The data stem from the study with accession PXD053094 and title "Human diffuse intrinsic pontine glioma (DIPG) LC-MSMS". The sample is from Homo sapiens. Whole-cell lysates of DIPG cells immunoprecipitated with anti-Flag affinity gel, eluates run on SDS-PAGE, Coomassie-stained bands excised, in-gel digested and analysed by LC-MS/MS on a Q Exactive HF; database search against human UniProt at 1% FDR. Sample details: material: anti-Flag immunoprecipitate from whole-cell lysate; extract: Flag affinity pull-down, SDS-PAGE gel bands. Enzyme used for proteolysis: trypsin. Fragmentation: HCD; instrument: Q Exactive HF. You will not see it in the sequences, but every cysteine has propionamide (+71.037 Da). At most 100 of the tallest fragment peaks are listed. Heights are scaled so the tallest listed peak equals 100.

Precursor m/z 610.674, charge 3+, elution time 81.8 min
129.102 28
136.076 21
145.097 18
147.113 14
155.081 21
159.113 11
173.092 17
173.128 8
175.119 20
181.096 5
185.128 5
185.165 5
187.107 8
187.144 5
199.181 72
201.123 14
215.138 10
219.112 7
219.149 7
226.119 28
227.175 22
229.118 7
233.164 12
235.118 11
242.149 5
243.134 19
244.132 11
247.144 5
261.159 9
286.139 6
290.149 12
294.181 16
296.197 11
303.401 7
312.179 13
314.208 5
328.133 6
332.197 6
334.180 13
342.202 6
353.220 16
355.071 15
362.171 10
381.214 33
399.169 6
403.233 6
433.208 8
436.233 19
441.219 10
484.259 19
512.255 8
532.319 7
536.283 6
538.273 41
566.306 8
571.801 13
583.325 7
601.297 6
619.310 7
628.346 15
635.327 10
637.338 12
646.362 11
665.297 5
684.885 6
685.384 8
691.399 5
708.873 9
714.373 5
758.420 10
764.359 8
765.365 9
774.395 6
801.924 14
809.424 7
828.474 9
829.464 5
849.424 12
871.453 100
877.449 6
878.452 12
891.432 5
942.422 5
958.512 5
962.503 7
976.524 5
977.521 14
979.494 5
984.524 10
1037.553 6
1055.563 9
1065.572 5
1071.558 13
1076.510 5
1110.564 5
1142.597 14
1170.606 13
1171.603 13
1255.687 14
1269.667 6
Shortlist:
- ATAAFILANEHNVALFK (0.99)
Elemental formula: C85H132N22O23
Matched intensity: 25%
Cleavages seen: 10 of 16
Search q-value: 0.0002
From protein: Importin-5 (IPO5, O00410)
Residues: 196-212
Taxon: Homo sapiens
Neutral mass: 1829.000 Da
Fragment matches: 129.10 = y1-H2O | 145.10 = a2 | 147.11 = y1 | 155.08 = b2-H2O | 173.09 = b2 | 226.12 = b3-H2O | 244.13 = b3 | 290.15 = internal-AAF | 294.18 = y2 | 332.20 = internal-AFI | 403.23 = internal-AAFI | 536.28 = y9^2 | 571.80 = y10^2 | 628.35 = y11^2 | 684.89 = y12^2 | 685.38 = y12^2 M+1 | 758.42 = y13^2 | 828.47 = y7 | 829.46 = y15^2 | 984.52 = b10-H2O | 1071.56 = y9 | 1142.60 = y10 | 1255.69 = y11
Probable second peptide in the scan: IISVFVDALPHVPEHR, charge 3, m/z 610.34; its peaks: 175.12 = y1 | 227.18 = b2 | 312.18 = y2 | 314.21 = b3 | 441.22 = y3 | 538.27 = y4 | 637.34 = y5 | 871.45 = y7 | 1170.61 = y10 | 1269.67 = y11